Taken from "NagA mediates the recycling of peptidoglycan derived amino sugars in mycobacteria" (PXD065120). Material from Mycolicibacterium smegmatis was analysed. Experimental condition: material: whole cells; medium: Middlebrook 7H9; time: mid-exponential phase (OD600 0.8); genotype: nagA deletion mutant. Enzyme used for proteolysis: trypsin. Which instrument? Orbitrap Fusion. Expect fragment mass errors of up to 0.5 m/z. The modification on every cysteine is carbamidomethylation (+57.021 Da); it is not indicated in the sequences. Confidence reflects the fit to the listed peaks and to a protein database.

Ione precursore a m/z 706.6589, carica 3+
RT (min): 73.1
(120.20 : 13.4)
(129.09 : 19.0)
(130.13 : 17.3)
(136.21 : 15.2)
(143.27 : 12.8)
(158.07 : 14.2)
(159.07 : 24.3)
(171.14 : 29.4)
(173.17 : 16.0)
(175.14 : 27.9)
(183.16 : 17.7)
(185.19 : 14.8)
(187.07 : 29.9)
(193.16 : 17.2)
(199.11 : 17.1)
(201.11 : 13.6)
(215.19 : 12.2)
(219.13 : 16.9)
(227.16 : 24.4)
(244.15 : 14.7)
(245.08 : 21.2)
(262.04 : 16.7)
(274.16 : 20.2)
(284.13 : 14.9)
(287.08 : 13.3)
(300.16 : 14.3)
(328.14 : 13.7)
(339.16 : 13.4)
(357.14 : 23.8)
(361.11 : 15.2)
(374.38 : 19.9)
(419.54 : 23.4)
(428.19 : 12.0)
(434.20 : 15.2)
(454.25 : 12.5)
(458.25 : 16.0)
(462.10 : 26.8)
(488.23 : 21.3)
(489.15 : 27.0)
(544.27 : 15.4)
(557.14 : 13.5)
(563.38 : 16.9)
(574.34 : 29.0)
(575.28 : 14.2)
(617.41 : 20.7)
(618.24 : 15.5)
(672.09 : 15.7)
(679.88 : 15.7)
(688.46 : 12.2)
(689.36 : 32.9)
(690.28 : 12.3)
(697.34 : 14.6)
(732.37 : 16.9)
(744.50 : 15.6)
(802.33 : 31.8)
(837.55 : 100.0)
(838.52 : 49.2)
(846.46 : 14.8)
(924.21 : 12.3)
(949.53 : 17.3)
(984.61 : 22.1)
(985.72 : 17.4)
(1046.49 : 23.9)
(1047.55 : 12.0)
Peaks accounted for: [(120.20, "Imm-F"), (175.14, "y1"), (274.16, "b3"), (374.38, "y3"), (574.34, "y5"), (575.28, "y5 M+1"), (689.36, "y6"), (690.28, "y6 M+1"), (802.33, "y7"), (949.53, "y8"), (1046.49, "y9"), (1047.55, "y9 M+1")]
Sequence: SGEIDADGPETPFIDAEAQR
P(correct): 0.90
Mods: none
Formula: C89H136N24O36
Share of listed intensity explained: 20%
Cleavages seen: 8 of 19
Protein's organism: Mycolicibacterium smegmatis
Precursor neutral mass: 2116.955 Da
Order taken from the database: S1-E3, I4-T11, A16-E17, A18-Q19